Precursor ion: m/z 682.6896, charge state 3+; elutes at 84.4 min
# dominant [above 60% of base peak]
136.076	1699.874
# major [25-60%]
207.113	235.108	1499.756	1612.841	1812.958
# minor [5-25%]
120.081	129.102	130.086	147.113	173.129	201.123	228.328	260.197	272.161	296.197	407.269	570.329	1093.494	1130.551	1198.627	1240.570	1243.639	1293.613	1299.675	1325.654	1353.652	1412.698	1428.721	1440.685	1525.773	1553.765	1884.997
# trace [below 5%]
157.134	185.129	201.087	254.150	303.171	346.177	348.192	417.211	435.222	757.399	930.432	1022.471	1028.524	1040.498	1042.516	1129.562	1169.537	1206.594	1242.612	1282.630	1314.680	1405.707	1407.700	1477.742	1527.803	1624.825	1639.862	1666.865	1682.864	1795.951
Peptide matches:
* YALSLAETGLRDGEYFIK (prob. 0.90)
Mods: none | Calculated mass: 2045.0470 Da | Bond coverage: 7 of 17 | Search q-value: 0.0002 | Protein: Tfp pilus assembly protein PilX (NCTC10529_01296, A0AAX2J3V8) | Taxon: Kingella kingae
What each peak is:
mz,ion
120.08,immonium F
129.10,y1-H2O
130.09,y1-NH3
136.08,immonium Y
147.11,y1
207.11,a2
235.11,b2
254.15,int(ALS-H2O)
260.20,y2
272.16,int(ALS)
348.19,b3
407.27,y3
417.21,b4-H2O
435.22,b4
570.33,y4

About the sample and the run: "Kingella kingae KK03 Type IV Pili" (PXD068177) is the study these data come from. Biological source: Kingella kingae PYKK081. Proteomic identification of proteins in purified type IV pili from wild-type Kingella kingae strain KK03, used to find the minor pilins that make up the pilus. A single pilus preparation was analysed; the rest of the study used genetics, adherence, motility and transformation assays. The sample: strain: KK03; genotype: wild type; material: purified type IV pili; medium: chocolate agar. The protease here was trypsin. What were the spectra measured on? Orbitrap Exploris 480.